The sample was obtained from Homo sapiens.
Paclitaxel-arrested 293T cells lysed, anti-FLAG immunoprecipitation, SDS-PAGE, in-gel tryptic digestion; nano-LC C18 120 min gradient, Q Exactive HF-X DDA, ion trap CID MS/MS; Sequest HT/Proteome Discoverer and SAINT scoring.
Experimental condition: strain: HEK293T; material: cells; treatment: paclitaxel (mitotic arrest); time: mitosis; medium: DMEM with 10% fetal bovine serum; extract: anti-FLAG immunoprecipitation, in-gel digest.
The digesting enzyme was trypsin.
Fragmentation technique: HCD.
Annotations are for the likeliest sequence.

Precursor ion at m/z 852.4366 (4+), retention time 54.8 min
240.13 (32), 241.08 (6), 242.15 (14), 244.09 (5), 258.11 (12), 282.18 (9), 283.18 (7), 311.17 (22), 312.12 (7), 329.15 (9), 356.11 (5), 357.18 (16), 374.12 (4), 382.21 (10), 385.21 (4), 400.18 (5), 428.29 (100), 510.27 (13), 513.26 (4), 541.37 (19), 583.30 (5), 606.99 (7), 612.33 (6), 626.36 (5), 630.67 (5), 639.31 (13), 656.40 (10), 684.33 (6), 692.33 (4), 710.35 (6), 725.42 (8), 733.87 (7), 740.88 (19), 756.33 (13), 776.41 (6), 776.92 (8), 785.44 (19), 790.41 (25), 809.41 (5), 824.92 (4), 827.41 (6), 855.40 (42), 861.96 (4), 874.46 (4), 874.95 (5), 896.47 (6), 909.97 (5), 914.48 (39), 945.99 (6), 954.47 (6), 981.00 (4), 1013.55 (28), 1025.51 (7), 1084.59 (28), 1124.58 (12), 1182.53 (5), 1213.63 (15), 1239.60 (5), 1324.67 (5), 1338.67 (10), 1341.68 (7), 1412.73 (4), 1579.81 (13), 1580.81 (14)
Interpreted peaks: none
Leading candidate: no reliable match
Neutral mass: 3405.717 Da